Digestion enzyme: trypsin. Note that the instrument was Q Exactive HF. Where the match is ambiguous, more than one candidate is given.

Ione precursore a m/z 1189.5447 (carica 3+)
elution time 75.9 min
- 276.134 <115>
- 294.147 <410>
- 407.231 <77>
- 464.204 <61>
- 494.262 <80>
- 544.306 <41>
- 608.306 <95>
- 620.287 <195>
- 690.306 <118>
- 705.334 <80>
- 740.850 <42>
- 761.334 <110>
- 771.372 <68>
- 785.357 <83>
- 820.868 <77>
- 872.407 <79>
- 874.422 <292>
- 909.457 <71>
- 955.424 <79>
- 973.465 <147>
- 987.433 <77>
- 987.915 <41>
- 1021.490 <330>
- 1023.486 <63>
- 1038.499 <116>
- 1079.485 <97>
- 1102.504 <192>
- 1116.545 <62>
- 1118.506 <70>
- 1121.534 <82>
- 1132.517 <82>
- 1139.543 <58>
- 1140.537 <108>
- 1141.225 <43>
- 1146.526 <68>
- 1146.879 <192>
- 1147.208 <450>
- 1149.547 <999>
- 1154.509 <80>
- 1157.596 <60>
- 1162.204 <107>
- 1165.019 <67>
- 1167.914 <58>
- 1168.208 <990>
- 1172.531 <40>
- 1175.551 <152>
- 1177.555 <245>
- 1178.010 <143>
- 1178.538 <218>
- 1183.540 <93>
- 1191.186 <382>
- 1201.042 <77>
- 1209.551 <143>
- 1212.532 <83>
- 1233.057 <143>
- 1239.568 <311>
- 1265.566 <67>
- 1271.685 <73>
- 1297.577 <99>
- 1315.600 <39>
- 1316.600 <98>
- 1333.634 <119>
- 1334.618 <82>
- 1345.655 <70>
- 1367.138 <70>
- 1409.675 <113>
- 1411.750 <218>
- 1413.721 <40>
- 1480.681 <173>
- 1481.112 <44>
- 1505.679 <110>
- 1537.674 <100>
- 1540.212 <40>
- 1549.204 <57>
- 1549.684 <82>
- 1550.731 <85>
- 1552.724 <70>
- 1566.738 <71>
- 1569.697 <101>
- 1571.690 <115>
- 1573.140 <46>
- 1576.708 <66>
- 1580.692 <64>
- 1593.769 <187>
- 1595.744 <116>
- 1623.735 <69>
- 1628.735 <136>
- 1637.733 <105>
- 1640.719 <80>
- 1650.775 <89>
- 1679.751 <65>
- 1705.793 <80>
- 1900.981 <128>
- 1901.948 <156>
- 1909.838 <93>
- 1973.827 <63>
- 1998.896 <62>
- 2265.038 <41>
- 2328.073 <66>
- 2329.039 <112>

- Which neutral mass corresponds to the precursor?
  3565.612 Da. Working: subtract the proton mass 1.00728 from the m/z, then multiply by 3.

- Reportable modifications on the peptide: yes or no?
  Modified: yes (carbamidomethylation on C3, oxidation on M15, carbamidomethylation on C18 and oxidation on M29).

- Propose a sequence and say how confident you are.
  FRC(cam)PEALFQPSFLGM(ox)EAC(cam)GIHETTYNSIM(ox)K
Posterior probability: 0.99
Alternative assignments: none in contention

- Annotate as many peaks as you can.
  y2-H2O (276.134), y2 (294.147), y3 (407.231), b3 (464.204), y4 (494.262), y5-CH4SO (544.306), y5 (608.306), y10++ (620.287), b5 (690.306), y12++ (705.334), b12++ (740.850), b6 (761.334), y6 (771.372), y13++ (785.357), y14++ (820.868), y7 (872.407), b7 (874.422), b16-NH3++ (955.424), y8 (973.465), y17++ (987.433), b8 (1021.490), b18++ (1079.485), y9 (1102.504), b9-NH3 (1132.517), b9 (1149.547), precursor-CH4SO+++ (1168.208), precursor-H2O+++ (1183.540), y21-NH3++ (1201.042), y21++ (1209.551), b21++ (1233.057), y10 (1239.568), b22++ (1297.577), b11-H2O (1315.600), b11-NH3 (1316.600), b11 (1333.634), y11-H2O (1334.618), y12 (1409.675), b12 (1480.681), y13 (1569.697), b27-H2O++ (1571.690), b27++ (1580.692), b13 (1593.769), y14-NH3 (1623.735), b28-NH3++ (1628.735), y14 (1640.719), b16-NH3 (1909.838), y17 (1973.827), b20 (2328.073)

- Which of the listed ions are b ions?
  b3, b5, b6, b7, b8, b9, b11, b12, b13, b18, b20, b21, b22 and b27.

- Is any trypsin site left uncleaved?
  It contains 1, located after R2.

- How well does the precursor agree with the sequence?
  The calculated m/z equals 1189.5452; accordingly, the error equals -0.4 ppm.

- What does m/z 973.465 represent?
  The m/z 973.465 peak is y8, meaning the last 8 residues (TTYNSIMK), charge 1+.